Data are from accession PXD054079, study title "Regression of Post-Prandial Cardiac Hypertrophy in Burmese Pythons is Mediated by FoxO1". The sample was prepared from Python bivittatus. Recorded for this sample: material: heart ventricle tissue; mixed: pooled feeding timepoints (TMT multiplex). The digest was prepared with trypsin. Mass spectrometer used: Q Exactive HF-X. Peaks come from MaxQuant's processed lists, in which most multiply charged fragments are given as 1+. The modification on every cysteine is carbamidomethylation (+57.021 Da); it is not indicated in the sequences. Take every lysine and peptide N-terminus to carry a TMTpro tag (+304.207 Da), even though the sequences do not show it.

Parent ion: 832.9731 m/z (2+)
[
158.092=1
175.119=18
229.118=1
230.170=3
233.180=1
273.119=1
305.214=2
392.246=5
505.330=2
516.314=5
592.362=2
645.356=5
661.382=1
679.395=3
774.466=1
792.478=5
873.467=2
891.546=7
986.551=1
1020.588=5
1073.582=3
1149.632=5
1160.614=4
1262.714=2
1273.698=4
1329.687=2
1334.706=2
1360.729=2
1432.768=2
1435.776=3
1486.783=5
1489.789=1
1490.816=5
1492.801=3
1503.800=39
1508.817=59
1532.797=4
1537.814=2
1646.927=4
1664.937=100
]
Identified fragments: [(175.119, "y1 +R"), (516.314, "y4 +LLD"), (645.356, "y5 +E"), (873.467, "y7 +VE"), (986.551, "y8 +I"), (1073.582, "y9 +S"), (1160.614, "y10 +S"), (1273.698, "y11 +L"), (392.246, "b1 +S"), (505.330, "b2 +L"), (592.362, "b3 +S"), (679.395, "b4 +S"), (792.478, "b5 +I"), (891.546, "b6 +V"), (1020.588, "b7 +E"), (1149.632, "b8 +E"), (1262.714, "b9 +L"), (1490.816, "b11 +LD"), (158.092, "y1-NH3"), (273.119, "y2-NH3"), (661.382, "b4-H2O"), (774.466, "b5-H2O"), (1664.937, "parent"), (305.214, "cleaved tag")]
Interpretation: SLSSIVEELLDR
Reliability: very high
PTMs: only the fixed ones; Elemental formula: C66[13C]7H126N16[15N]2O25; Theoretical neutral mass: 1663.9317 Da; Share of listed intensity explained: 59%; Source protein: Protein phosphatase 1G (PPM1G, A0A9F2N5E3); Residues: 509-520; Taxon: Python bivittatus; Order not shown by the fragments: L10-D11